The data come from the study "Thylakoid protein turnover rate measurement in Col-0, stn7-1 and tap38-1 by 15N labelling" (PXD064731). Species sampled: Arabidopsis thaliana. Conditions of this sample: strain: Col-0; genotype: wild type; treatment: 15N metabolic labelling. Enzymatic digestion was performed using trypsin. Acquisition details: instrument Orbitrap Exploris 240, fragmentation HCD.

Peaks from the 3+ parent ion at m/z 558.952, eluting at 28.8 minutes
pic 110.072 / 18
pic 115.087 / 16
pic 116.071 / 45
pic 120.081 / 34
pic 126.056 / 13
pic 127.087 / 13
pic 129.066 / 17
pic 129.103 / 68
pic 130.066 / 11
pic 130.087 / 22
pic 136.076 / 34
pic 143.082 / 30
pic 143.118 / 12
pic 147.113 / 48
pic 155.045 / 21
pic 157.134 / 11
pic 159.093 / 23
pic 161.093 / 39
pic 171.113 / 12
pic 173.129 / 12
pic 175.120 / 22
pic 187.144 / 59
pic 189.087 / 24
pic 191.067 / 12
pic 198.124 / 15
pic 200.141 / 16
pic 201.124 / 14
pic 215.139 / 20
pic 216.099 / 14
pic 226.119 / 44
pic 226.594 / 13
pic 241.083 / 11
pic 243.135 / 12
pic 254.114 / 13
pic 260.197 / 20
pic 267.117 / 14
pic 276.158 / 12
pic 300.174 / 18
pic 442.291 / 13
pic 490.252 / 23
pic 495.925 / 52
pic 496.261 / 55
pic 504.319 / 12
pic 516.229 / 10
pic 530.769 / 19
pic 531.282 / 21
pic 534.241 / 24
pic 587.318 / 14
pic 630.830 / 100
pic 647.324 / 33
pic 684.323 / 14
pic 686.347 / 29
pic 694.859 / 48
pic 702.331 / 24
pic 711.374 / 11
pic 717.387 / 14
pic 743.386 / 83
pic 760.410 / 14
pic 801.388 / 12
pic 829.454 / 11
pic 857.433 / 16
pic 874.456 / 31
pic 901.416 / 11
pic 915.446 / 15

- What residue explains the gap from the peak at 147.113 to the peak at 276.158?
  Taking the difference yields 129.045, in agreement with glutamate (E), residue mass 129.043.

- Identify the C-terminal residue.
  Residue: lysine (K).

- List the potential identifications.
  KVEEESVNLLEEEK (0.99)

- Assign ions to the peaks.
  743.39,y6-NH3
129.10,y1-H2O
147.11,y1
647.32,y5
874.46,y7
702.33,b6
534.24,y4
130.09,y1-NH3
857.43,y7-NH3
915.45,b8
760.41,y6
684.32,b6-H2O
276.16,y2
801.39,b7
130.07,y2-NH3^2+
516.23,y4-H2O

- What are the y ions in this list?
  y1, y2, y4, y5, y6 and y7.

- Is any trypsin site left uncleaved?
  Yes, 1: after K1.

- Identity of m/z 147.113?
  m/z 147.113 is assigned as y1, that is, the last residue (K), charge 1+.

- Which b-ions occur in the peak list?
  b6, b7 and b8.